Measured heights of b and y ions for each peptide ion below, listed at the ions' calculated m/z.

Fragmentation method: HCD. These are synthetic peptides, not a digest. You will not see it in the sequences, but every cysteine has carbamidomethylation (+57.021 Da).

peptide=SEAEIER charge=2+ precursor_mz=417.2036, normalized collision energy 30
  m=175.119 h=18 "y1"
  m=217.082 h=38 "b2"
  m=288.119 h=5 "b3"
  m=304.162 h=8 "y2"
  m=417.246 h=35 "y3"
  m=546.288 h=24 "y4"
  m=617.325 h=100 "y5"
  m=746.368 h=3 "y6"

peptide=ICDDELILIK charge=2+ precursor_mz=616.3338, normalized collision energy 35
  m=147.113 h=56 "y1"
  m=260.197 h=45 "y2"
  m=274.122 h=43 "b2"
  m=373.281 h=76 "y3"
  m=389.149 h=10 "b3"
  m=486.365 h=34 "y4"
  m=504.176 h=8 "b4"
  m=559.792 h=27 "y9^2"
  m=599.449 h=22 "y5"
  m=633.218 h=59 "b5"
  m=728.492 h=20 "y6"
  m=746.303 h=58 "b6"
  m=843.519 h=34 "y7"
  m=859.387 h=32 "b7"
  m=958.546 h=100 "y8"
  m=972.471 h=7 "b8"
  m=1118.576 h=92 "y9"

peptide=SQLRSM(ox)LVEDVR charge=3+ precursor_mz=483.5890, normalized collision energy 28
  m=175.119 h=5 "y1"
  m=216.098 h=24 "b2"
  m=243.145 h=1 "b4^2"
  m=259.632 h=1 "y4^2"
  m=274.187 h=74 "y2"
  m=286.661 h=1 "b5^2"
  m=309.166 h=2 "y5^2"
  m=329.182 h=1 "b3"
  m=360.179 h=10 "b6^2"
  m=365.708 h=1 "y6^2"
  m=389.214 h=8 "y3"
  m=416.721 h=7 "b7^2"
  m=466.255 h=2 "b8^2"
  m=482.742 h=1 "y8^2"
  m=485.283 h=2 "b4"
  m=518.257 h=46 "y4"
  m=560.793 h=12 "y9^2"
  m=572.315 h=2 "b5"
  m=617.325 h=100 "y5"
  m=617.335 h=100 "y10^2"
  m=681.364 h=5 "y11^2"
  m=719.350 h=13 "b6"
  m=730.409 h=6 "y6"
  m=832.435 h=14 "b7"
  m=931.503 h=1 "b8"
  m=964.477 h=1 "y8"

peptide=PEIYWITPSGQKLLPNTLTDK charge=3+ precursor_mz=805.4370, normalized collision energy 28
  m=147.113 h=24 "y1"
  m=227.103 h=100 "b2"
  m=340.187 h=62 "b3"
  m=503.250 h=26 "b4"
  m=689.329 h=26 "b5"
  m=756.425 h=51 "y14^2"
  m=788.415 h=48 "y7"
  m=802.413 h=15 "b6"
  m=806.949 h=52 "y15^2"
  m=863.491 h=43 "y16^2"
  m=901.499 h=13 "y8"
  m=903.461 h=10 "b7"
  m=956.531 h=69 "y17^2"
  m=1014.583 h=17 "y9"
  m=1038.062 h=68 "y18^2"
  m=1094.604 h=52 "y19^2"
  m=1159.126 h=15 "y20^2"
  m=1511.843 h=11 "y14"

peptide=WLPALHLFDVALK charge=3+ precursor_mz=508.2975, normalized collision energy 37
  m=147.113 h=100 "y1"
  m=260.197 h=66 "y2"
  m=300.171 h=14 "b2"
  m=331.234 h=36 "y3"
  m=430.302 h=48 "y4"
  m=471.774 h=56 "y8^2"
  m=528.316 h=21 "y9^2"
  m=545.329 h=24 "y5"
  m=547.295 h=6 "b9^2"
  m=563.835 h=16 "y10^2"
  m=612.361 h=49 "y11^2"
  m=692.398 h=64 "y6"
  m=805.482 h=73 "y7"
  m=942.541 h=40 "y8"
  m=1055.625 h=6 "y9"
  m=1126.662 h=6 "y10"

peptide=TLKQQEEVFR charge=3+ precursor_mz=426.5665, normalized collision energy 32
  m=175.119 h=51 "y1"
  m=211.132 h=1 "y3^2"
  m=215.139 h=25 "b2"
  m=236.150 h=2 "b4^2"
  m=300.179 h=2 "b5^2"
  m=322.187 h=63 "y2"
  m=343.234 h=3 "b3"
  m=364.701 h=1 "b6^2"
  m=421.256 h=77 "y3"
  m=468.233 h=2 "y7^2"
  m=471.293 h=13 "b4"
  m=532.280 h=100 "y8^2"
  m=550.298 h=85 "y4"
  m=588.822 h=12 "y9^2"
  m=599.351 h=8 "b5"
  m=679.341 h=42 "y5"
  m=728.394 h=3 "b6"
  m=807.400 h=49 "y6"
  m=857.436 h=1 "b7"
  m=935.458 h=50 "y7"